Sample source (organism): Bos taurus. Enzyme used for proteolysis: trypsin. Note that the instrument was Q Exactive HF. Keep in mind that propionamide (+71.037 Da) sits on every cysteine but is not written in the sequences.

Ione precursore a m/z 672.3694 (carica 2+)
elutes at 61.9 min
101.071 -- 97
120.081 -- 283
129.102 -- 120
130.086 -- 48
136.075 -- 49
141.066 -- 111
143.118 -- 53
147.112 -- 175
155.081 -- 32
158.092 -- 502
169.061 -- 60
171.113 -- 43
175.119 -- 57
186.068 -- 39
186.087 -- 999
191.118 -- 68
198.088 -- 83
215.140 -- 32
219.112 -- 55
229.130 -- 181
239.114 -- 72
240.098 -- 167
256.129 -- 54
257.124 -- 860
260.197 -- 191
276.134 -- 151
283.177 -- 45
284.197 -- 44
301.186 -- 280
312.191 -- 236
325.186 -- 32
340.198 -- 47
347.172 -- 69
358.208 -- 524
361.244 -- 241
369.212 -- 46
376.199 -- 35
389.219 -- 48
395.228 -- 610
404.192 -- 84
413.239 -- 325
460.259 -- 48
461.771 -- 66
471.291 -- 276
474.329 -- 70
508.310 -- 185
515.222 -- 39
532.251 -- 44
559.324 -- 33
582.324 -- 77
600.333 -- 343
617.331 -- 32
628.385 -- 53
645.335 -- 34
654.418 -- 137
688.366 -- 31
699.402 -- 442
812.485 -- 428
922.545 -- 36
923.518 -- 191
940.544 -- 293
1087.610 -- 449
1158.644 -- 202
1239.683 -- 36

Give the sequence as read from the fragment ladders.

The 2+ precursor at m/z 672.3694 corresponds to a neutral mass of 1342.724 Da.

The y ions, taken from the C-terminus, build up from water plus a proton (19.018):
y1 147.112: +128.094 = K
y3 301.186: +154.074 = a gap that fits G + P (order open)
y4 358.208: +57.022 = G
y5 471.291: +113.083 = L/I
y6 600.333: +129.042 = E
y7 699.402: +99.069 = V
y8 812.485: +113.083 = L/I
y9 940.544: +128.059 = Q
y10 1087.610: +147.066 = F
y11 1158.644: +71.034 = A
Delta (MH+ - last y): 185.09 = a gap that fits A + N, or G + Q (order open)

Reading the b ions from the N-terminus, with a proton (1.007) as the start:
b2 186.087: +185.080 = a gap that fits A + N, or G + Q (order open)
b3 257.124: +71.037 = A
b4 404.192: +147.068 = F
b5 532.251: +128.059 = Q
b6 645.335: +113.084 = L/I

What the steps support is [185.080 Da]AFQLVELG[154.074 Da]K; they leave the rest open. Any L could be I.

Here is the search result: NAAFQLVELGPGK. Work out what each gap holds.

NA weighs 185.080, for the gap of 185.080.
PG weighs 154.074, for the gap of 154.074.
Total: 1342.725 Da calculated, 1342.724 Da from the precursor.

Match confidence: 99%
Peaks accounted for:
101.071 → imm Q
120.081 → imm F
129.102 → y1-H2O
130.086 → y1-NH3
143.118 → int. LG-CO
147.112 → y1
155.081 → int. GP
158.092 → a2
169.061 → b2-NH3
171.113 → int. LG
186.087 → b2
191.118 → int. AF-CO
219.112 → int. AF
229.130 → a3
239.114 → b3-H2O
240.098 → b3-NH3
257.124 → b3
276.134 → int. FQ
283.177 → y3-H2O
301.186 → y3
325.186 → int. LGPG
340.198 → y4-H2O
347.172 → int. AFQ
358.208 → y4
376.199 → a4
389.219 → int. FQL
404.192 → b4
461.771 → y9-H2O^2
471.291 → y5
515.222 → b5-NH3
532.251 → b5
582.324 → y6-H2O
600.333 → y6
645.335 → b6
699.402 → y7
812.485 → y8
923.518 → y9-NH3
940.544 → y9
1087.610 → y10
1158.644 → y11